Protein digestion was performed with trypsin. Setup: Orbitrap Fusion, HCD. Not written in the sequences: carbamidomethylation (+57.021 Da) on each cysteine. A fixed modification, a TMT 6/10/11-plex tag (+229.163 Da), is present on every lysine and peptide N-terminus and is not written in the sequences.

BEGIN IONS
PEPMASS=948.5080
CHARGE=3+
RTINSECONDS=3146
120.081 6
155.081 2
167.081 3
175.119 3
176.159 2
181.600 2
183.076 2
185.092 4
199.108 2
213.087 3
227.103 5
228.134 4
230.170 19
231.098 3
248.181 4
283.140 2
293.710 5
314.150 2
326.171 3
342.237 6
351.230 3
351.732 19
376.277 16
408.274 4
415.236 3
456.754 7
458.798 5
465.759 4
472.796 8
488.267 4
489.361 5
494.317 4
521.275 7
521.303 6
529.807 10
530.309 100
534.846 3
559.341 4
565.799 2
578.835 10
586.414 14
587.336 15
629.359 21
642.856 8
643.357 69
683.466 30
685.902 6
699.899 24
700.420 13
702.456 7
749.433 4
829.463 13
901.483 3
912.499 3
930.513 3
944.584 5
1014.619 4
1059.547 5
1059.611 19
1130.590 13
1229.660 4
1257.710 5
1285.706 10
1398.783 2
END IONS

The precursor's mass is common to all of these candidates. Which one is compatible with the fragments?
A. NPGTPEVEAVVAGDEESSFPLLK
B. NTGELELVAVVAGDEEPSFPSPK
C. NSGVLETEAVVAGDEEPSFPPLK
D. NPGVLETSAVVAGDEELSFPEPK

Candidate C, NSGVLETEAVVAGDEEPSFPPLK.

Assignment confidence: confident
Annotated peaks: {"immonium F": 120.081, "VAG internal": 228.134, "whole tag": 230.170, "y3++": 293.710, "y4++": 342.237, "y1+": 376.277, "b3+": 488.267, "y2+": 489.361, "a4+": 559.341, "y3+": 586.414, "b4+": 587.336, "y4+": 683.466, "b5+": 700.420, "b6+": 829.463, "b7-H2O+": 912.499, "b7+": 930.513, "y7+": 1014.619, "b8+": 1059.547, "b9+": 1130.590, "b10+": 1229.660}